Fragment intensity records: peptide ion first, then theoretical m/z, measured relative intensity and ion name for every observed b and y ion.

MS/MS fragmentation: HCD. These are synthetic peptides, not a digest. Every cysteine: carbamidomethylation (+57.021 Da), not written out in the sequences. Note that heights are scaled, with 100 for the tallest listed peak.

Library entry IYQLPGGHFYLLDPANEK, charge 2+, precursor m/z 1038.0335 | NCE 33
147.113 : 4 y1
276.155 : 5 y2
277.155 : 20 b2
390.198 : 11 y3
405.213 : 66 b3
461.235 : 3 y4
518.297 : 6 b4
558.288 : 100 y5
673.315 : 9 y6
779.388 : 28 y14^2+
786.399 : 6 y7
835.930 : 7 y15^2+
866.452 : 5 b8
899.483 : 6 y8
900.459 : 3 b16^2+
981.491 : 2 y17^2+
1013.520 : 6 b9
1062.547 : 9 y9
1176.584 : 4 b10
1209.615 : 7 y10
1289.668 : 4 b11
1346.674 : 3 y11
1402.752 : 4 b12
1460.717 : 5 y13
1517.779 : 19 b13
1557.770 : 38 y14
1670.854 : 3 y15

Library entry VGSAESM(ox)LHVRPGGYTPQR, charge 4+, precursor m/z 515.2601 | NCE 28
157.097 : 10 b2
175.119 : 3 y1
244.129 : 3 b3
509.933 : 7 y13^3+
516.273 : 100 y9^2+
538.944 : 4 y14^3+
565.807 : 4 y10^2+
581.958 : 7 y15^3+
605.637 : 9 y16^3+
634.336 : 7 y11^2+
634.648 : 27 y17^3+
653.655 : 64 y18^3+
690.878 : 5 y12^2+
807.912 : 5 y14^2+
872.433 : 3 y15^2+

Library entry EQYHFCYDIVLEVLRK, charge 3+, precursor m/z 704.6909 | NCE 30
147.113 : 5 y1
258.108 : 6 b2
303.214 : 5 y2
379.250 : 18 y6^2+
416.298 : 9 y3
421.172 : 2 b3
428.784 : 9 y7^2+
515.366 : 26 y4
558.231 : 8 b4
572.214 : 16 b8^2+
628.756 : 11 b9^2+
644.409 : 65 y5
705.299 : 5 b5
757.493 : 100 y6
777.921 : 8 y12^2+
846.451 : 13 y13^2+
856.561 : 42 y7
865.330 : 7 b6
927.982 : 15 y14^2+
969.646 : 9 y8
1028.393 : 3 b7
1084.672 : 3 y9
1143.420 : 55 b8
1247.736 : 2 y10
1256.504 : 28 b9
1355.573 : 11 b10